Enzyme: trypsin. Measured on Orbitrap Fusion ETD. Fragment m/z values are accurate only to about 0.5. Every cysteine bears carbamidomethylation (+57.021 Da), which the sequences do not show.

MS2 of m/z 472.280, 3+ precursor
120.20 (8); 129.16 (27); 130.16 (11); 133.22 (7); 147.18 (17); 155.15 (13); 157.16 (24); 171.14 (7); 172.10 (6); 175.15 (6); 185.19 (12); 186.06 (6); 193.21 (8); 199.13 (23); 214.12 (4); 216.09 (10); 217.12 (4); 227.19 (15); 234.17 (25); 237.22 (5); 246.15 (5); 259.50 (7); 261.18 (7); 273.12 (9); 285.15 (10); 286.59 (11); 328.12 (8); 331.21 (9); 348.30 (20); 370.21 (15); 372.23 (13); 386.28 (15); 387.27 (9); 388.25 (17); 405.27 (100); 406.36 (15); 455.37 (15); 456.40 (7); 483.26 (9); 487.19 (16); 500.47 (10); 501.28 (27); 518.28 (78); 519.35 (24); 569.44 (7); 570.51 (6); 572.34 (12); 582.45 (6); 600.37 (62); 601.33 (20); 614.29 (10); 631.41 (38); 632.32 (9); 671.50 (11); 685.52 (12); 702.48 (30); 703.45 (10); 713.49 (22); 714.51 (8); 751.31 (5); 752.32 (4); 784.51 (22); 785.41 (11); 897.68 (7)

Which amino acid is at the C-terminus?
K = lysine.

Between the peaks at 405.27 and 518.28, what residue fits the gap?
The distance between the peaks is 113.01, which fits the residue mass of leucine or isoleucine (L/I), 113.08.

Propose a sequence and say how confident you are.
SGKIDVLALIGNSK - near certain

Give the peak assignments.
129.16 = y1-H2O | 147.18 = y1 | 234.17 = y2 | 273.12 = b3 | 331.21 = y3-NH3 | 348.30 = y3 or b7-H2O++ | 386.28 = b4 | 388.25 = y4-NH3 | 405.27 = y4 | 406.36 = y4 M+1 | 483.26 = b5-H2O | 501.28 = b5 | 518.28 = y5 | 519.35 = y5 M+1 | 572.34 = a6 or y11++ | 600.37 = b6 | 601.33 = b6 M+1 | 631.41 = y6 | 632.32 = y6 M+1 | 702.48 = y7 | 703.45 = y7 M+1 | 713.49 = b7 | 714.51 = b7 M+1 | 784.51 = b8 | 785.41 = b8 M+1 | 897.68 = b9

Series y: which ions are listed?
y1, y2, y4, y5, y6 and y7.

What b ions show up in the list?
b3, b4, b5, b6, b7, b8 and b9.